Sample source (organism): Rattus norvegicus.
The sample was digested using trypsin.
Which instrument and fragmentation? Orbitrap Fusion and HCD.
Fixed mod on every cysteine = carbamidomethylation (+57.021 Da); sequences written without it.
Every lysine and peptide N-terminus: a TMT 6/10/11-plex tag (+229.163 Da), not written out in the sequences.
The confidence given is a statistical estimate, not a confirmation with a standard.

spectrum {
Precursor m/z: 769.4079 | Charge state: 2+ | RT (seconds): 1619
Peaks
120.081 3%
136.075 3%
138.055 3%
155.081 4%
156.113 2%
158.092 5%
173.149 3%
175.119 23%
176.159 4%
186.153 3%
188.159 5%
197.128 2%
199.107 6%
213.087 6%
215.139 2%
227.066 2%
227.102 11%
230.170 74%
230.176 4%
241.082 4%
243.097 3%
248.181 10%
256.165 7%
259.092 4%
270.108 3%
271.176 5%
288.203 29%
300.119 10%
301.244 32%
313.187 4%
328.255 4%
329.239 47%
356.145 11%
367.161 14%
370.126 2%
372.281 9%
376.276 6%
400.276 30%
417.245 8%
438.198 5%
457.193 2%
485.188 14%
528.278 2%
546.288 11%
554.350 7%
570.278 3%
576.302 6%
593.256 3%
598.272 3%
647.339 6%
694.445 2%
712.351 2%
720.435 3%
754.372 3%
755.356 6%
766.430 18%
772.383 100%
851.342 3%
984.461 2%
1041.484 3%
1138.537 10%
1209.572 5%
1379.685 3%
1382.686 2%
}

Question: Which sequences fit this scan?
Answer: VAPGPDPEEEIR - 99%

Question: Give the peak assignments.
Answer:
772.38 y6
230.17 intact tag
329.24 b1
301.24 a1
400.28 b2
288.20 y2
175.12 y1
766.43 b6
485.19 internal PEEE
367.16 internal PGPD
546.29 y4
227.10 internal PE
356.15 internal PEE
1138.54 y10
372.28 a2
417.25 y3
554.35 b4
755.36 y6-NH3
199.11 internal PE-CO
213.09 internal PD
271.18 y2-NH3
158.09 y1-NH3
1209.57 y11
155.08 internal PG
241.08 internal EE-H2O
259.09 internal EE
598.27 internal PEEEI
270.11 internal GPD
1041.48 y9
754.37 y6-H2O
593.26 internal PGPDPE
984.46 y8
528.28 y4-H2O

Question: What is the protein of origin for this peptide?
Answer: KN motif and ankyrin repeat domain-containing protein 2 (Kank2, D3ZD05), residues 572 to 583; it is shared, with other genes numbering 1.

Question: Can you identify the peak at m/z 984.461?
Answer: That peak, m/z 984.461, is y8: the last 8 residues (PDPEEEIR), charge 1+.